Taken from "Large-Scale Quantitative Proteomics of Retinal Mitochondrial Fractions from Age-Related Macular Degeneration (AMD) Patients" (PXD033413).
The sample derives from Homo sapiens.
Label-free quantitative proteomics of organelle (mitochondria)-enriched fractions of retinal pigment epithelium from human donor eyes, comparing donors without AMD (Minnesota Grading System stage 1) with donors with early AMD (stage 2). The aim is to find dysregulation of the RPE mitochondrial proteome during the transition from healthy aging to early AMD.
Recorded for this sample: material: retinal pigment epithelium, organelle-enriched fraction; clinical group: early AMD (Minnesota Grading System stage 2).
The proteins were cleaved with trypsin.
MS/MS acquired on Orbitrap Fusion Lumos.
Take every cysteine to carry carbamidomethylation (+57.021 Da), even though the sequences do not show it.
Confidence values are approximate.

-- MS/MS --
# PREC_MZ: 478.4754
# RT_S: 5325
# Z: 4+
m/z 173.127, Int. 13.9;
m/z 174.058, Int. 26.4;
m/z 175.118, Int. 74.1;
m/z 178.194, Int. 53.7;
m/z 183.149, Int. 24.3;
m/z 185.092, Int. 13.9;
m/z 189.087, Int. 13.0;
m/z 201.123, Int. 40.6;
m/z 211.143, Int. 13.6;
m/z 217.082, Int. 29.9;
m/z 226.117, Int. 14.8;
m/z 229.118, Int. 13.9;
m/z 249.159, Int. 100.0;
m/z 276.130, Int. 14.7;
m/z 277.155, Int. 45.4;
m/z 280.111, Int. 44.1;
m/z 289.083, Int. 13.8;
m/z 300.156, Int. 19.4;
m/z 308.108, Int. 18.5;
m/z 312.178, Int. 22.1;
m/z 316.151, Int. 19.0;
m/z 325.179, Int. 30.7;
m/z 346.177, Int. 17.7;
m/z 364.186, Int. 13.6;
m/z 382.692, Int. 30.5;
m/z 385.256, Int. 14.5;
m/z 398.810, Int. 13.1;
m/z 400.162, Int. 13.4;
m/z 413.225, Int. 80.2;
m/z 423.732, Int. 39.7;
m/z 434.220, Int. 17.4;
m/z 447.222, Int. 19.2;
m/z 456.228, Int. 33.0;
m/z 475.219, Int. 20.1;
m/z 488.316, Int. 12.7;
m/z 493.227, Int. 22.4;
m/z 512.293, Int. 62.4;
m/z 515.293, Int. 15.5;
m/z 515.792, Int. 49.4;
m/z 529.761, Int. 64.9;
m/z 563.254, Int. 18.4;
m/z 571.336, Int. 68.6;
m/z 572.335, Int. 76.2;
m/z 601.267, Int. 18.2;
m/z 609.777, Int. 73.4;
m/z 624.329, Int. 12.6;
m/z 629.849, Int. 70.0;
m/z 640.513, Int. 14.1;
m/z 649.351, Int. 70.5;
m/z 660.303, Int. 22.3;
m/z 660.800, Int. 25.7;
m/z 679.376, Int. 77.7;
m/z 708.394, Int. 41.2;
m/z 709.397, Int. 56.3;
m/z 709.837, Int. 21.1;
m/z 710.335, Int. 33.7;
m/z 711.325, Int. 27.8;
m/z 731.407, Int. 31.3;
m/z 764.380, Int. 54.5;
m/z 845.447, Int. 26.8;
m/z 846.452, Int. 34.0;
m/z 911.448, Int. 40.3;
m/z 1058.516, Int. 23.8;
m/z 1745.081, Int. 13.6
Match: IYSEVTCFFDHVTHR (confident, 99%)
Modifications: only the fixed ones
Elemental formula: C86H123N23O25S
Theoretical neutral mass: 1909.8781 Da
Mass error: -2.9 ppm
Intensity explained: 57%
From protein: Alpha-mannosidase 2 (MAN2A1, Q16706)
Position in protein: 834-848
Observed mass: 1909.872 Da
Peak labels: 173.127 (int(VT-CO)) | 175.118 (y1) | 189.087 (int(SE-CO)) | 201.123 (int(VT)) | 217.082 (int(SE)) | 229.118 (int(EV)) | 249.159 (a2) | 277.155 (b2) | 280.111 (int(CF-CO)) | 308.108 (int(CF)) | 312.178 (y2) | 316.151 (int(SEV)) | 325.179 (y5++) | 346.177 (b3-H2O) | 364.186 (b3) | 382.692 (y6++) | 400.162 (int(FDH)) | 413.225 (y3) | 447.222 (y7-H2O++) | 456.228 (y7++) | 475.219 (b4-H2O) | 493.227 (b4) | 512.293 (y4) | 529.761 (y8++) | 601.267 (y9-NH3++) | 609.777 (y9++) | 649.351 (y5) | 660.303 (y10++) | 660.800 (y10++ 13C) | 709.837 (y11++) | 710.335 (y11++ 13C) | 764.380 (y6) | 911.448 (y7) | 1058.516 (y8)